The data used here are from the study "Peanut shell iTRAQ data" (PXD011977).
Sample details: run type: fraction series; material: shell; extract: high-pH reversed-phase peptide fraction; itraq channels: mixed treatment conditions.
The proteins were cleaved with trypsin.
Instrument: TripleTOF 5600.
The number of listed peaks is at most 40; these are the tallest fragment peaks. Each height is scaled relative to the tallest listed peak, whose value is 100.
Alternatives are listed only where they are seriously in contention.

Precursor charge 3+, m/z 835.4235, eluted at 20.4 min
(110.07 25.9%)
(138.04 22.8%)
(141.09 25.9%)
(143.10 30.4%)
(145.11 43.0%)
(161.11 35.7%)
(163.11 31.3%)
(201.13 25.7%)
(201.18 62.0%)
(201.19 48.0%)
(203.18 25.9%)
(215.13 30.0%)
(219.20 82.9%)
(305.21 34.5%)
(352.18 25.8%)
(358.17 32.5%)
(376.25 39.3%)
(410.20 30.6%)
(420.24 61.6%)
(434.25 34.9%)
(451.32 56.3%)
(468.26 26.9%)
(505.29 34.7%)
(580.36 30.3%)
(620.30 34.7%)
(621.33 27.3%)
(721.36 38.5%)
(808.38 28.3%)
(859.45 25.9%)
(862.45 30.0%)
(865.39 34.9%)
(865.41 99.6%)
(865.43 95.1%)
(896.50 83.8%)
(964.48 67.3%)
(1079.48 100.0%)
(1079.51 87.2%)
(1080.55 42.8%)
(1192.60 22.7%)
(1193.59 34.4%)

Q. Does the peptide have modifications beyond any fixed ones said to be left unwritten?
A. Yes, this peptide has an iTRAQ 8-plex tag on the N-terminus and an iTRAQ 8-plex tag on K18.

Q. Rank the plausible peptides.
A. [+304.2054]-AEDTSGVDLESSLSTQEK[+304.2054]
P(correct): 99%
Other contenders: n/a

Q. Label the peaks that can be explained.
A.
- 451.32: y1
- 580.36: y2
- 896.50: y5
- 376.25: b1
- 505.29: b2
- 721.36: b4
- 865.41: b6
- 964.48: b7
- 1079.51: b8
- 1192.60: b9

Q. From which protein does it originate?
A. Protein TIC 214 (ycf1, A0A1C7D2B7), residues 1452 to 1469.